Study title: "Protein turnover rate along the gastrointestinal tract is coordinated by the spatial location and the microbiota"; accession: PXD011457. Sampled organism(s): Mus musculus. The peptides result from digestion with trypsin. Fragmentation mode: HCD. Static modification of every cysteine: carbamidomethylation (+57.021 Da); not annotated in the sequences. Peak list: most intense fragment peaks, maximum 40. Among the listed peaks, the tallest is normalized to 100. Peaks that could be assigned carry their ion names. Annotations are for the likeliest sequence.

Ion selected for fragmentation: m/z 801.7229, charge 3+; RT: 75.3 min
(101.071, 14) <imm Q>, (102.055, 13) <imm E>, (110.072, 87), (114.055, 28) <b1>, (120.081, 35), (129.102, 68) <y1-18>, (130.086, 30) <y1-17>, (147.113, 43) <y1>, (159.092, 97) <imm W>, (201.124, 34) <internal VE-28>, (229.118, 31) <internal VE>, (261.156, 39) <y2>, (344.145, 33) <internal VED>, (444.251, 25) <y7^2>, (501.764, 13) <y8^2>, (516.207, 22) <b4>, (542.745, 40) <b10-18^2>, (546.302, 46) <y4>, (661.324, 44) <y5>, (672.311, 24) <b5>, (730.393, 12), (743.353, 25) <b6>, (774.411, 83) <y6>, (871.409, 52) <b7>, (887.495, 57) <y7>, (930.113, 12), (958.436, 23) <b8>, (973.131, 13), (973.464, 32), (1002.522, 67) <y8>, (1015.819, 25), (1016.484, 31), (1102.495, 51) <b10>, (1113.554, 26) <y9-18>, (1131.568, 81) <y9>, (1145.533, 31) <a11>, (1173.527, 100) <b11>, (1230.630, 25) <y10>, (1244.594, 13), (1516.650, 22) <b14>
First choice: (+42.01)-ADWTRAQSSGAVEDILDRENK (prob. 0.99)
Molecular formula: C100H159N31O38 | Precursor mass error: +0.3 ppm | Intensity explained: 83% | Backbone bonds with an ion: 16 of 20